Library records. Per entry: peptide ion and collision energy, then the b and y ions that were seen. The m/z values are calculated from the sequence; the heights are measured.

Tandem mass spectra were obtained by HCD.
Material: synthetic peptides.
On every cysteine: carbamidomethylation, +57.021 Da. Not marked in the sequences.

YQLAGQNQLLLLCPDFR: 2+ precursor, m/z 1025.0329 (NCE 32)
175.119 88 y1
292.129 999 b2
322.187 939 y2
405.213 385 b3
437.214 31 y3
476.250 89 b4
533.272 36 b5
534.267 635 y4
661.330 52 b6
694.298 892 y5
775.373 62 b7
807.382 580 y6
903.432 65 b8
920.466 629 y7
1016.516 71 b9
1033.550 452 y8
1129.600 52 b10
1146.634 252 y9
1242.684 13 b11
1274.693 116 y10
1388.735 155 y11
1516.794 32 y12
1573.816 102 y13
1644.853 61 y14
1757.937 34 y15

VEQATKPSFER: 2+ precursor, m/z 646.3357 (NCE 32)
175.119 133 y1
229.118 211 b2
304.162 21 y2
329.182 9 b6++
357.177 260 b3
382.208 28 y6++
428.214 120 b4
432.732 11 y7++
451.230 15 y3
468.251 64 y8++
529.262 65 b5
532.280 296 y9++
538.262 41 y4
596.801 284 y10++
635.315 999 y5
657.357 16 b6
763.410 251 y6
864.457 442 y7
935.495 400 y8
1063.553 214 y9
1117.552 19 b10
1192.596 19 y10

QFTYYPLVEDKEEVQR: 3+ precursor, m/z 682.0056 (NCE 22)
175.119 19 y1
276.134 76 b2
377.182 19 b3
394.717 23 y6++
402.246 9 y3
452.230 19 y7++
516.751 49 y8++
531.289 14 y4
566.286 26 y9++
660.331 36 y5
671.354 999 y11++
752.886 594 y12++
788.426 15 y6
834.417 228 y13++
884.941 337 y14++
903.453 22 y7
958.475 30 y15++
1032.496 19 y8

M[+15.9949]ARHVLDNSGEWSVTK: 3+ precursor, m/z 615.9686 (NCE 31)
147.113 324 y1
248.160 430 y2
256.624 201 b4++
306.158 650 b5++
347.229 71 y3
362.700 272 b6++
375.181 63 b3
420.213 649 b7++
434.261 200 y4
477.235 450 b8++
512.240 999 b4
520.751 178 b9++
549.261 77 b10++
611.308 590 b5
613.783 241 b11++
620.340 268 y5
724.392 70 b6
749.383 165 y6
806.404 552 y7
839.419 206 b7
893.436 317 y8
1007.479 260 y9
1122.506 395 y10
1235.590 73 y11

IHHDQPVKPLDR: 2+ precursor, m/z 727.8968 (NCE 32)
175.119 333 y1
251.150 415 b2
290.146 22 y2
388.209 199 b3
403.230 10 y3
412.753 18 y7++
476.782 15 y8++
500.283 266 y4
503.236 116 b4
534.296 46 y9++
602.825 999 y10++
628.378 83 y5
631.295 129 b5
671.355 389 y11++
727.446 369 y6
824.499 639 y7
827.416 30 b7
952.557 404 y8
955.511 39 b8
1067.584 427 y9
1204.643 394 y10
1280.675 41 b11